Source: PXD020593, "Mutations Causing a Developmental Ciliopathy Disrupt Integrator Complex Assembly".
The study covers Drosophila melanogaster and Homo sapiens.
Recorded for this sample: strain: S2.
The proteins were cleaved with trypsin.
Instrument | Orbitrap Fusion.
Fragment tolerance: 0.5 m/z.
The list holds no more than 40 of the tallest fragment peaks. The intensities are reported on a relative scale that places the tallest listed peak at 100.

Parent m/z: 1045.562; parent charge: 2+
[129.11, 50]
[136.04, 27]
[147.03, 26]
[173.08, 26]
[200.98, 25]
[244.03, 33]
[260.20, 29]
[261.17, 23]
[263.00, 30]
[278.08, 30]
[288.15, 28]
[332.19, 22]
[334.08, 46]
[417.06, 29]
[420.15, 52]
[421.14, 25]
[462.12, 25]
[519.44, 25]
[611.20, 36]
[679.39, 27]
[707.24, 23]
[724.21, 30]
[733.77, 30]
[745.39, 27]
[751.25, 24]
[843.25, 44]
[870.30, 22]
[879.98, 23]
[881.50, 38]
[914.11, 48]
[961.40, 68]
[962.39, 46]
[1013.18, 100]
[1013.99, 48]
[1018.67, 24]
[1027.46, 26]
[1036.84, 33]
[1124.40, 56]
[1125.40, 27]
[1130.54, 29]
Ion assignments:
y1	147.03
y3	332.19
y7	745.39
y16²⁺	881.50
b16²⁺	879.98
y1-H2O	129.11
parent-H2O²⁺	1036.84
immonium Y	136.04
Candidates, best first:
1. KSLPQVVYSDIDVSNLANK | 0.90
Molecular formula: C92H152N24O31
Backbone bonds with an ion: 4 of 18
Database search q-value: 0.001
Protein's organism: Drosophila melanogaster
Precursor neutral mass: 2089.109 Da
Residues the ladder does not order: K1-L3, P4-D12, V13-L16, A17-N18